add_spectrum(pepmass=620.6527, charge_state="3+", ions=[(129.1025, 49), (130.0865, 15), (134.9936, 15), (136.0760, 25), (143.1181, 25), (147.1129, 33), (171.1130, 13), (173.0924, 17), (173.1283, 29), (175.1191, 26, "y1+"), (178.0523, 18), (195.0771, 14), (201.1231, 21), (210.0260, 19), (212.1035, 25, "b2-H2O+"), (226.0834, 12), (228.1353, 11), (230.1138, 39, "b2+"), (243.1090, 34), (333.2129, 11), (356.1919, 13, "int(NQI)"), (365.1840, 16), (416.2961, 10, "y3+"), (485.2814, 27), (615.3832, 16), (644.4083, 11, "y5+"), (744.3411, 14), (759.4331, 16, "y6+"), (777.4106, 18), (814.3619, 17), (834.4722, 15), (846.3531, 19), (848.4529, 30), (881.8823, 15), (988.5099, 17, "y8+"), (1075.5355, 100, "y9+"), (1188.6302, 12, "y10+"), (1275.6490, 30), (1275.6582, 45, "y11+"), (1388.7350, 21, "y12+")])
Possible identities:
1. TQNQISISNDDEVKLR: 99%
Molecular formula: C76H130N24O30
Calculated mass: 1858.9385 Da
Cleavages seen: 10 of 15
Source protein: Nucleoporin NUP170 (NUP170, P38181)
Residues: 1127-1142
Stretches of unproven order: T1-Q2, N3-Q4, N9-D10, E12-V13, K14-L15

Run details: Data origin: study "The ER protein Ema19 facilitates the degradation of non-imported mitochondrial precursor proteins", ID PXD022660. The study's record names Chlamydomonas reinhardtii and Saccharomyces cerevisiae. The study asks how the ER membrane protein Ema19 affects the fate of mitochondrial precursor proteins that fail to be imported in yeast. Conditions of this sample: material: cell lysate; medium: full medium with 2% glucose; extract: GFP-Trap co-immunoprecipitation, on-bead tryptic digest. The protease here was trypsin. MS/MS acquired on Q Exactive HF. Fragments with a clear isotope pattern were recalculated as singly charged ions.